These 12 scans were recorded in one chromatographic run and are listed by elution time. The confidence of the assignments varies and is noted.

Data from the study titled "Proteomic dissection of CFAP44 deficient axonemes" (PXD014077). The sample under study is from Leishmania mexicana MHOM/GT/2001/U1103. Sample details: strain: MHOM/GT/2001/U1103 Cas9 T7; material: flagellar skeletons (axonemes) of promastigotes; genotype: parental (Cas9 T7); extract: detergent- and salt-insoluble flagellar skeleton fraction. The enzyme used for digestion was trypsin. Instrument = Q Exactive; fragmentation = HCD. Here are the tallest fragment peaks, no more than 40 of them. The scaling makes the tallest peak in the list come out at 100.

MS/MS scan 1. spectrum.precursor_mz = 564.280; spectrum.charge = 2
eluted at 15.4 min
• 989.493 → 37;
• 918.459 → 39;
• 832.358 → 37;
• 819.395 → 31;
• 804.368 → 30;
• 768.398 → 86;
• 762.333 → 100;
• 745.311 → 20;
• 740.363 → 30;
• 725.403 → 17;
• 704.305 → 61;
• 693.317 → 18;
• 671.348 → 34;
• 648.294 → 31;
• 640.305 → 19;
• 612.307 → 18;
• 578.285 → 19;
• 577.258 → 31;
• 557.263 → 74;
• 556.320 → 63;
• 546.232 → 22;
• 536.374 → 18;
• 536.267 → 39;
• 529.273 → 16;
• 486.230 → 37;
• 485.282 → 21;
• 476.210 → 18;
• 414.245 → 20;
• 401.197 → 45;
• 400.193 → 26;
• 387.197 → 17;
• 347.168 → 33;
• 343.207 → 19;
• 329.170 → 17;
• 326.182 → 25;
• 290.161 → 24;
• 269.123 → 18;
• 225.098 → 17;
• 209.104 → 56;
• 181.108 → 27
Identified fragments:
y3 +PAR 343.21
y4 +A 414.25
y5 +A 485.28
y6 +A 556.32
y7 +D 671.35
y8 +P 768.40
y3-NH3 326.18
Proposed sequence: TGSNPDAAAPAR
Assignment confidence: 90%
Alternatives: none close
Modified residues: none | Share of listed intensity explained: 20% | Bonds covered: 6 of 11 | Protein's organism: Leishmania mexicana

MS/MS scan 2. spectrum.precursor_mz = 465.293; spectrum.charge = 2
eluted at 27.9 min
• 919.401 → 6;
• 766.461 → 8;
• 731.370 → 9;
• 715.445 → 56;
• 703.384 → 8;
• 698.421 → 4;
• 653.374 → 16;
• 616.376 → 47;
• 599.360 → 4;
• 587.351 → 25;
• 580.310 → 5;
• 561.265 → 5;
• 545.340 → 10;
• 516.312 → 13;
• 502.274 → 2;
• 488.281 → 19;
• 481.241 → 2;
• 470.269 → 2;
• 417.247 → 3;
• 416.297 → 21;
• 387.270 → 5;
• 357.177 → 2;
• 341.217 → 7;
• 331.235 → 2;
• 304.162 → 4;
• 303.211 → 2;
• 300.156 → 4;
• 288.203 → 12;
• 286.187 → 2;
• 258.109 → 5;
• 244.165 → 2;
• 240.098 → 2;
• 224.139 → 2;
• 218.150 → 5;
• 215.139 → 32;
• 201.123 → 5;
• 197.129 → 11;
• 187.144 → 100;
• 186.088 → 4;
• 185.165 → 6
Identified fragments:
y2 +RK 303.21
y3 +L 416.30
y4 +E 545.34
y5 +A 616.38
y6 +V 715.45
b2 +TL 215.14
y2-NH3 286.19
y6-NH3 698.42
b2-H2O 197.13
a2 187.14
int VAE 300.16
int AELR 470.27
Proposed sequence: TLVAELRK
Assignment confidence: 99%
Alternatives: none close
Modified residues: none | Share of listed intensity explained: 61% | Bonds covered: 5 of 7

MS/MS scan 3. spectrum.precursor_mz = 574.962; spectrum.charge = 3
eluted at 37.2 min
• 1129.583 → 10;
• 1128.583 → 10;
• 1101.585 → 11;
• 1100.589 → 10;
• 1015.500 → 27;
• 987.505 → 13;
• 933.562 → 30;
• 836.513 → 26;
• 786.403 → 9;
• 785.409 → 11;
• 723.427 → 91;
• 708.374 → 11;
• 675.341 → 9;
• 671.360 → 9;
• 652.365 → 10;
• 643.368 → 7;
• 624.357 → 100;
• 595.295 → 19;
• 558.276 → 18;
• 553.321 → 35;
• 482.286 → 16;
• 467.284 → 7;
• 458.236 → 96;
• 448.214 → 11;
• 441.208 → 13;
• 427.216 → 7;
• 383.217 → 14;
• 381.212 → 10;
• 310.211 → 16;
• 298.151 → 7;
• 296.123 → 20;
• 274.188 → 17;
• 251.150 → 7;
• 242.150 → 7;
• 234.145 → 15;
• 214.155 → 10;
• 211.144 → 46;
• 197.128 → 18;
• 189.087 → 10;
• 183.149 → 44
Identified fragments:
y4 458.24
y5 +H 595.30
y5 2+ 298.15
y6 +L 708.37
b4 558.28
b5 +L 671.36
b6 +N 785.41
b8 +TE 1015.50
b9 +L 1128.58
y4-NH3 441.21
b3-NH3 427.22
a5 643.37
a8 987.51
a9 1100.59
a9 isotope 1101.59
b9 isotope 1129.58
Proposed sequence: TRWNLNTELHPADR
Assignment confidence: 90%
Alternatives: none close
Modified residues: none | Share of listed intensity explained: 32% | Bonds covered: 6 of 13 | Protein's organism: Leishmania mexicana
Another precursor seems to contribute: DTPLVAAVAHR, charge 2, m/z 575.32; its peaks: y3 383.22, y4 482.29, y5 553.32, y6 624.36, y7 723.43, y8 836.51, y9 933.56

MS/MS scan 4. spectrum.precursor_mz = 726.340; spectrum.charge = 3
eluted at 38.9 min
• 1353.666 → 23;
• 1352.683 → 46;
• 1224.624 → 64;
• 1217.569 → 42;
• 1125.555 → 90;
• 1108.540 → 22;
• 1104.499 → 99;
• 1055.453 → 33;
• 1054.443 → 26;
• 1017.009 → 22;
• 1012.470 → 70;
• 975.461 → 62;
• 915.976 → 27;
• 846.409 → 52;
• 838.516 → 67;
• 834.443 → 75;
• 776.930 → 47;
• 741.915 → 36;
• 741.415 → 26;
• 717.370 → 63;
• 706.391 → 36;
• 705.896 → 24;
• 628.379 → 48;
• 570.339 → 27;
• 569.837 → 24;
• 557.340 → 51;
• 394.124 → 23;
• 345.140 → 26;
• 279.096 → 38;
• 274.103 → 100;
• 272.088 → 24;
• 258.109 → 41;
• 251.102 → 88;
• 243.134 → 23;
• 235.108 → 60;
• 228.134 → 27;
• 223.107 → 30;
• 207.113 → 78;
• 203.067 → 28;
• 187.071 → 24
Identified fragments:
y8 1012.47
y9 +L 1125.56
y10 +V 1224.62
y11 +Q 1352.68
b3 +SAD 274.10
y12-H2O 2+ 717.37
int DYD 394.12
Proposed sequence: SADYDSSVQVLSYRSDEQK
Assignment confidence: 90%
Alternatives: none close
Modified residues: none | Share of listed intensity explained: 25% | Bonds covered: 5 of 18 | Protein's organism: Leishmania mexicana

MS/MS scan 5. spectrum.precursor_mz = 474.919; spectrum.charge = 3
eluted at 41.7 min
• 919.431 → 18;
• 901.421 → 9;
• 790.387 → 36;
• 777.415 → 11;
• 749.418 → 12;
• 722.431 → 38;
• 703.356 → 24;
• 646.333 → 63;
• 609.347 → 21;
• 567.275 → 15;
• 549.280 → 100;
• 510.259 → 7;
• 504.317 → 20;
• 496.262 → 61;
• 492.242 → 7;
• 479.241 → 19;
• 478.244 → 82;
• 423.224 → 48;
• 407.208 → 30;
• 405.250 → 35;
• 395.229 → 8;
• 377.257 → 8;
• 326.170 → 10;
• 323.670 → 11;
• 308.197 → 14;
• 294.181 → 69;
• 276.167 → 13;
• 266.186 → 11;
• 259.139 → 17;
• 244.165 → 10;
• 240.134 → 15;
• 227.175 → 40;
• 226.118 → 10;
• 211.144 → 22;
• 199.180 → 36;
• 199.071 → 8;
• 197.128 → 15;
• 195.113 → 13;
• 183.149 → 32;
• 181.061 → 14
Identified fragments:
y2 +TR 276.17
y3 +M 407.21
y4 +A 478.24
y5 +A 549.28
y6 +P 646.33
y6 2+ 323.67
y7 +G 703.36
y8 +S 790.39
y9 +E 919.43
b2 +PL 211.14
b3 +P 308.20
b4 +P 405.25
b5 +V 504.32
b8 +ESG 777.42
y2-NH3 259.14
y9-H2O 901.42
a2 183.15
a4 377.26
a8 749.42
int PP 195.11
int PV 197.13
int GPA 226.12
int PAA 240.13
int PPV 294.18
int PVE 326.17
int PPVE 423.22
int PPVES 510.26
int PPVESG 567.28
Proposed sequence: PLPPVESGPAAMTR
Assignment confidence: 99%
Alternatives: none close
Modified residues: none | Share of listed intensity explained: 74% | Bonds covered: 11 of 13 | Protein's organism: Leishmania mexicana

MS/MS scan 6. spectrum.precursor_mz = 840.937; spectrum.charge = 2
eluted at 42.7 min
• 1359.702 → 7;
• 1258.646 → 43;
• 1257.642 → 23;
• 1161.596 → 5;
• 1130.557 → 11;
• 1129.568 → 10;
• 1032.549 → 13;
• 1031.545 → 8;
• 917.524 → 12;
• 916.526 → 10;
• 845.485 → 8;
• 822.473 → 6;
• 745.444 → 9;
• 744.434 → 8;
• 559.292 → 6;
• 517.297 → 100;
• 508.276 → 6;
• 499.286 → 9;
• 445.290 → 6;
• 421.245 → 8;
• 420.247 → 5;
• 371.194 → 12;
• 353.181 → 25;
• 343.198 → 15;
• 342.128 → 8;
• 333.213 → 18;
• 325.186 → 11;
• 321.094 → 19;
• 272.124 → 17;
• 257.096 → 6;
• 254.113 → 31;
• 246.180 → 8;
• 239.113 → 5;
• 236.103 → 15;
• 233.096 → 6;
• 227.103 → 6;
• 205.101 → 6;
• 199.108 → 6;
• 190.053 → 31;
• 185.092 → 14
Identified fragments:
b2 +TH 239.11
Proposed sequence: THEALSVVQNELNAR
Assignment confidence: 60%
Alternatives: another sequence or form (prob. 40%)

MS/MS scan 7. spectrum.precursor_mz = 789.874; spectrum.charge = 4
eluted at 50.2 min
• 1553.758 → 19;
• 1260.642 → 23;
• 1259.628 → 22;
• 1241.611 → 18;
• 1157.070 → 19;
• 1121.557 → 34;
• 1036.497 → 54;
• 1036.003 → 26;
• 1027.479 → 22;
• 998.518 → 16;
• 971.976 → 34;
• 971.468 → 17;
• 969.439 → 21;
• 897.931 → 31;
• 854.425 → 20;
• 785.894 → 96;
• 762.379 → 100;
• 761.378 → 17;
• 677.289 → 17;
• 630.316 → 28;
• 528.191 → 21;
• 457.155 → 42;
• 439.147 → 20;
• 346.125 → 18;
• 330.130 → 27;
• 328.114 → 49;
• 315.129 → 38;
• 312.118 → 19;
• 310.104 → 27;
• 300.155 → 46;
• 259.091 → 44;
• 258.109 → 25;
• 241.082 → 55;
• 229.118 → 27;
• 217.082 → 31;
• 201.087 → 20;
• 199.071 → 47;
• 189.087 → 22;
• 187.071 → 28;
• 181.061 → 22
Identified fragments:
y10 1259.63
y10 2+ 630.32
y13 2+ +PVD 785.89
y14 2+ +H 854.43
y15 2+ +S 897.93
y16 2+ +F 971.47
y17 2+ +E 1036.00
b2 +ES 217.08
b3 +E 346.13
y8-H2O 998.52
y10-H2O 1241.61
y13-NH3 1553.76
y17-NH3 2+ 1027.48
b2-H2O 199.07
b3-H2O 328.11
b4-H2O 457.16
b5-H2O 528.19
a2 189.09
int DA 187.07
int EA 201.09
int LD 229.12
int EE-H2O 241.08
int DAA 258.11
int EE 259.09
int ALD 300.16
int EEA-H2O 312.12
int DAAG 315.13
int EEA 330.13
y16 2+ isotope 971.98
y17 2+ isotope 1036.50
y10 isotope 1260.64
Proposed sequence: ESEEALDAAGIEFSHPVDENNEEVLTRR
Assignment confidence: 90%
Alternatives: none close
Modified residues: none | Share of listed intensity explained: 78% | Bonds covered: 8 of 27

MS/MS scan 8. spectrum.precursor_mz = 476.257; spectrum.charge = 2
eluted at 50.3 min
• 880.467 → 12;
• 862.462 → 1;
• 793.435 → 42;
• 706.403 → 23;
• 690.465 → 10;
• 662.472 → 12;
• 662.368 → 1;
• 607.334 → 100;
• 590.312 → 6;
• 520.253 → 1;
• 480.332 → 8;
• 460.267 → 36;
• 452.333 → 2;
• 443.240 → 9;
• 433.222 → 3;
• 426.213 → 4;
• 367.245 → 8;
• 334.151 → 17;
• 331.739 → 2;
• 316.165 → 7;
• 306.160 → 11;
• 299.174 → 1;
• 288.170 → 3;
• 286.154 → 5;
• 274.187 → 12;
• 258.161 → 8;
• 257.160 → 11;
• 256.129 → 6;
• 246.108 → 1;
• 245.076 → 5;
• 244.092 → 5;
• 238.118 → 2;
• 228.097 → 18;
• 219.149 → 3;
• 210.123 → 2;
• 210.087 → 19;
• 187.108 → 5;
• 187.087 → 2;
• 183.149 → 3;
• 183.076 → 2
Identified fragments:
y2 +VR 274.19
y3 +W 460.27
y4 +F 607.33
y5 +V 706.40
y6 +S 793.44
y7 +S 880.47
b3 +ASS 246.11
y2-NH3 257.16
y3-NH3 443.24
y4-NH3 590.31
y7-H2O 862.46
b3-H2O 228.10
int SV 187.11
int WV-CO 258.16
int WV 286.15
int VFW 433.22
int SVFW 520.25
Proposed sequence: ASSVFWVR
Assignment confidence: 99%
Alternatives: none close
Modified residues: none | Share of listed intensity explained: 69% | Bonds covered: 6 of 7 | Protein's organism: Leishmania mexicana

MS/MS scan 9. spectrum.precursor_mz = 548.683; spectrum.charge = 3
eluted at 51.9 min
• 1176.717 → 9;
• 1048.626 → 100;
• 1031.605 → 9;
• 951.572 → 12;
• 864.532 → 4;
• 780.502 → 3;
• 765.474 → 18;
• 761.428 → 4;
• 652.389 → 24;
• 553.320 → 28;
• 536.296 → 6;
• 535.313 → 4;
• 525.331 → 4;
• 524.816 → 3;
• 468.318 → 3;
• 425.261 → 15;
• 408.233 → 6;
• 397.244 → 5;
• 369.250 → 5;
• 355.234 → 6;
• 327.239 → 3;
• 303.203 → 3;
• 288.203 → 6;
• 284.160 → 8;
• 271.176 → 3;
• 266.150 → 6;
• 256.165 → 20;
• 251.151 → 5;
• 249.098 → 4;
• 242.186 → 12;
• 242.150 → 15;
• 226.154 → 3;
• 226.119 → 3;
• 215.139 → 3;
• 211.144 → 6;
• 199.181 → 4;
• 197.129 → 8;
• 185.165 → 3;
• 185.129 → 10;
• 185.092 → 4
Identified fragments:
y2 +LR 288.20
y3 +H 425.26
y4 +Q 553.32
y5 +V 652.39
y6 +L 765.47
y8 +SV 951.57
y9 +P 1048.63
y9 2+ 524.82
y10 +K 1176.72
b3 +VAA 242.15
b4 +L 355.23
b5 +L 468.32
b8 +KPS 780.50
y2-NH3 271.18
y3-NH3 408.23
y4-H2O 535.31
y4-NH3 536.30
y9-NH3 1031.61
a4 327.24
int PS 185.09
int AL 185.13
int KP 226.15
int LK 242.19
int HL 251.15
int AAL 256.17
int PSV-H2O 266.15
int PSV 284.16
int AALL 369.25
int PSVL 397.24
Proposed sequence: VAALLKPSVLVQHLR
Assignment confidence: 99%
Alternatives: none close
Modified residues: none | Share of listed intensity explained: 89% | Bonds covered: 11 of 14 | Protein's organism: Leishmania mexicana

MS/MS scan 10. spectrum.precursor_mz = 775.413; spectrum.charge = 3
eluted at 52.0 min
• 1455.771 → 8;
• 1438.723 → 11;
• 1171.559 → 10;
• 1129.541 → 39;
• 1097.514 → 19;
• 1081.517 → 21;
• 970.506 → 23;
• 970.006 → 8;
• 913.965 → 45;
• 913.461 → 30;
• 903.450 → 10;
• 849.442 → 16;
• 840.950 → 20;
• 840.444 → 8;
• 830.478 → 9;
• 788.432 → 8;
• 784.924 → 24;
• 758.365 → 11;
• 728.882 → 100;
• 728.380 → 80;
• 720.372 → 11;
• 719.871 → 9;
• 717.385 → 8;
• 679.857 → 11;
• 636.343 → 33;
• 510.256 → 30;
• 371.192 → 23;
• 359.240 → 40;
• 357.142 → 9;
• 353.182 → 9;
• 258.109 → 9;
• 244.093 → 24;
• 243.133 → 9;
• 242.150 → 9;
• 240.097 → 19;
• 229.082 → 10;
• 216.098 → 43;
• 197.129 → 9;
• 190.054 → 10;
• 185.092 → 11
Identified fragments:
y3 +ALR 359.24
y7 830.48
y12 2+ 636.34
y13 2+ +S 679.86
y14 +P 1455.77
y14 2+ 728.38
y15 2+ +L 784.92
y17 2+ +EQ 913.46
y18 2+ +L 970.01
y14-NH3 1438.72
y14-NH3 2+ 719.87
y16-NH3 2+ 840.44
int PSPA 353.18
int QLE 371.19
y14-NH3 2+ isotope 720.37
y14 2+ isotope 728.88
y17 2+ isotope 913.97
Proposed sequence: VASQLEQLPSPASADTVRDALR
Assignment confidence: 90%
Alternatives: none close
Modified residues: none | Share of listed intensity explained: 55% | Bonds covered: 8 of 21 | Protein's organism: Leishmania mexicana

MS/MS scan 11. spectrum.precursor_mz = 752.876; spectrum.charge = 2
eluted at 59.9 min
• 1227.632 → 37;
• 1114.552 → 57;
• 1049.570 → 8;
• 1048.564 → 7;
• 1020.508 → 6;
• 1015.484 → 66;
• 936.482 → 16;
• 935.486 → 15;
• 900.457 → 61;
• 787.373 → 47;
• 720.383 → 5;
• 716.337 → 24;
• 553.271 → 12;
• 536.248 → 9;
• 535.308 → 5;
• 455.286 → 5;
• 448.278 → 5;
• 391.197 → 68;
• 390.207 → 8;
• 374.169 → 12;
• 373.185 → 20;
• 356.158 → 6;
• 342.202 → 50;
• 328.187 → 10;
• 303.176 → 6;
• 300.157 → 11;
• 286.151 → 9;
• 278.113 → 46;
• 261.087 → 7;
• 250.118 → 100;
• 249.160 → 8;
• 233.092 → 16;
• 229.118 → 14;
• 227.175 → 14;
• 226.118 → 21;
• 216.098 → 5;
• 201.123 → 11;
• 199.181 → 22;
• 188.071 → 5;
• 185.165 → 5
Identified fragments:
y2 +QR 303.18
y3 +S 390.21
y4 +Y 553.27
y5 +Y 716.34
y6 +A 787.37
y7 +I 900.46
y8 +D 1015.48
y9 +V 1114.55
y10 +L 1227.63
b2 +NY 278.11
b3 +L 391.20
y2-NH3 286.15
y4-NH3 536.25
b2-NH3 261.09
b3-H2O 373.19
b3-NH3 374.17
a2 250.12
int DI-CO 201.12
int SQ 216.10
int DI 229.12
int DIA 300.16
int LVD 328.19
Proposed sequence: NYLVDIAYYSQR
Assignment confidence: 99%
Alternatives: none close
Modified residues: none | Share of listed intensity explained: 74% | Bonds covered: 9 of 11
Another precursor seems to contribute: LLDLLGSAANSSTLK, charge 2, m/z 751.92; its peaks: b2 227.18, b3 342.20, y4 448.28, b4 455.29, y5 535.31, y7 720.38, y11 1048.56

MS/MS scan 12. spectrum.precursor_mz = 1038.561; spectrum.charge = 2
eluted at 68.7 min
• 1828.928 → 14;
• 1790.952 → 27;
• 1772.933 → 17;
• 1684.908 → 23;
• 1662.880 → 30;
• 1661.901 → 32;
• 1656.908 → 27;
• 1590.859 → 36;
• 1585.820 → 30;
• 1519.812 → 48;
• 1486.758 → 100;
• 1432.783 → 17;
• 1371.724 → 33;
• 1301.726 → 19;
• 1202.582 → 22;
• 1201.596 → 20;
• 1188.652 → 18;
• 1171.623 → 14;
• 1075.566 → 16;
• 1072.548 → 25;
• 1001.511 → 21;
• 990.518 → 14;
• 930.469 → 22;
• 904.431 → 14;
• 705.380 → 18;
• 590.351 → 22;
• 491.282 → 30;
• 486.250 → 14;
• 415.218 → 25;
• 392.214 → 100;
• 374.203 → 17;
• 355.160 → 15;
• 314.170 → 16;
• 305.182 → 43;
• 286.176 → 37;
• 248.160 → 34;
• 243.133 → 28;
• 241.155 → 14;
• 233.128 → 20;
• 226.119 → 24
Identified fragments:
y2 +TK 248.16
y3 +G 305.18
y4 +S 392.21
y5 +V 491.28
y6 +V 590.35
y7 +D 705.38
y10 +RVD 1075.57
y11 +L 1188.65
y12 +I 1301.73
y13 +M 1432.78
y14 +S 1519.81
y15 +A 1590.86
y16 +A 1661.90
y17 +E 1790.95
b3 +TAI 286.18
b4 +E 415.22
b5 +A 486.25
b13 1371.72
b14 +D 1486.76
b15 +V 1585.82
b16 +V 1684.91
b18 +SG 1828.93
y4-H2O 374.20
y11-NH3 1171.62
y17-H2O 1772.93
a16 1656.91
int IE 243.13
int AIE 314.17
Proposed sequence: TAIEAASMILRVDDVVSGTK
Assignment confidence: 90%
Alternatives: none close
Modified residues: none | Share of listed intensity explained: 78% | Bonds covered: 14 of 19 | Protein's organism: Leishmania mexicana